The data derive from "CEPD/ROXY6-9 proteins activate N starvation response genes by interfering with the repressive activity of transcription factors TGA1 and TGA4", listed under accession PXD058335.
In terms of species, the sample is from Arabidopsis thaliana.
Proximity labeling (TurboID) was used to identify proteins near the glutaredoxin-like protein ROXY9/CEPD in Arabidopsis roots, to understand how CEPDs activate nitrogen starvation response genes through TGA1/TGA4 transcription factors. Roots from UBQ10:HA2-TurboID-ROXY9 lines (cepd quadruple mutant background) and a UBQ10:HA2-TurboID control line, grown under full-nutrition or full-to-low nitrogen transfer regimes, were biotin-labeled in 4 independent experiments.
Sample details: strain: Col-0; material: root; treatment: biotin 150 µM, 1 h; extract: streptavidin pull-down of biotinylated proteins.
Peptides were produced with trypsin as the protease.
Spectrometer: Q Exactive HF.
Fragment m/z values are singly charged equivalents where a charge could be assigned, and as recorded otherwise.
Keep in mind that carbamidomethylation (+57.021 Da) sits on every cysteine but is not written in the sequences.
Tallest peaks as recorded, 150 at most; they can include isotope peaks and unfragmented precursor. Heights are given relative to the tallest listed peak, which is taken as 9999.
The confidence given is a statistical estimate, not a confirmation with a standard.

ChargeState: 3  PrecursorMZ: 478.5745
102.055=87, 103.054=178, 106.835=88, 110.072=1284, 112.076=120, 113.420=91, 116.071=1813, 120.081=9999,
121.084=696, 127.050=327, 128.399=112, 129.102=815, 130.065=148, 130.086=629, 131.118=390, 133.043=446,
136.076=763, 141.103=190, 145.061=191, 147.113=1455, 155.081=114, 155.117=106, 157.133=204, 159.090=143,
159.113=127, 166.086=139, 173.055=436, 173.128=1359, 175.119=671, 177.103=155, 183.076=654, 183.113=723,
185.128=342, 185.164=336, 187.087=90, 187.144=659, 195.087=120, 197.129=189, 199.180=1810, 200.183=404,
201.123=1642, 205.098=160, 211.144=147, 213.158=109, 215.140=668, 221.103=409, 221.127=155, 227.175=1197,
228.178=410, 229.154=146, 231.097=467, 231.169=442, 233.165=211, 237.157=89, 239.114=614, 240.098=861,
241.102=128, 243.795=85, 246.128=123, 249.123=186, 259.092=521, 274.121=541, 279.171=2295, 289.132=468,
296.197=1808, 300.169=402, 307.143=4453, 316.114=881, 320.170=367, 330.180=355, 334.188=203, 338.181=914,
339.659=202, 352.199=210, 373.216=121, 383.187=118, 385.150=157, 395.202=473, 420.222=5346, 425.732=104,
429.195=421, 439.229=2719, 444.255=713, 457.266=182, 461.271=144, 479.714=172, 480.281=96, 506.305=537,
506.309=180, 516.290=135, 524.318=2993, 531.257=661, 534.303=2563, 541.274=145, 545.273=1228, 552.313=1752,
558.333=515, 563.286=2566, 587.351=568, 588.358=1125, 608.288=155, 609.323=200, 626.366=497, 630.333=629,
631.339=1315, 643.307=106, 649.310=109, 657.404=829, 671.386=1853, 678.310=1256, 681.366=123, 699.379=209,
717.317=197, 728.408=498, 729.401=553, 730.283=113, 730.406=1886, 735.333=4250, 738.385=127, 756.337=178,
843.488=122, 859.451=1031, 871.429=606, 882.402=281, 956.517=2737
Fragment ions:
* 110.07 = H immonium
* 120.08 = F immonium
* 121.08 = F immonium 13C
* 129.10 = y1-H2O
* 130.09 = y1-NH3
* 133.04 = C(cam) immonium
* 145.06 = internal-GD-CO
* 147.11 = y1
* 173.06 = internal-GD
* 173.13 = a2
* 177.10 = internal-FG-CO
* 183.11 = b2-H2O
* 187.14 = internal-TL-CO
* 197.13 = internal-TL-H2O
* 201.12 = b2
* 205.10 = internal-FG
* 215.14 = internal-TL
* 221.10 = internal-HT-H2O
* 231.10 = internal-DE(me)-CO
* 239.11 = internal-HT
* 246.13 = internal-LC-CO
* 259.09 = internal-DE(me)
* 274.12 = internal-LC
* 289.13 = y2-H2O
* 307.14 = y2
* 316.11 = internal-GDE(me)
* 320.17 = b3-H2O
* 334.19 = internal-LHT-H2O
* 338.18 = b3
* 339.66 = y5^2
* 352.20 = internal-LHT
* 420.22 = y3
* 429.20 = internal-GDE(me)L
* 439.23 = b4
* 524.32 = a5
* 534.30 = b5-H2O
* 545.27 = y4-H2O
* 552.31 = b5
* 563.29 = y4
* 608.29 = y10-H2O^2
* 671.39 = a6
* 678.31 = y5
* 681.37 = b6-H2O
* 699.38 = b6
* 717.32 = y6-H2O
* 735.33 = y6
* 738.39 = b7-H2O
* 871.43 = b8
* 882.40 = y7
Rank 1: SLHTLFGDE(me)LCK (90%)
Mods: methylation on E9; Formula: C63H100N16O20S; Share of listed intensity explained: 63%; Bond coverage: 10 of 11; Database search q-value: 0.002; Protein's organism: Bos taurus; Neutral mass: 1432.702 Da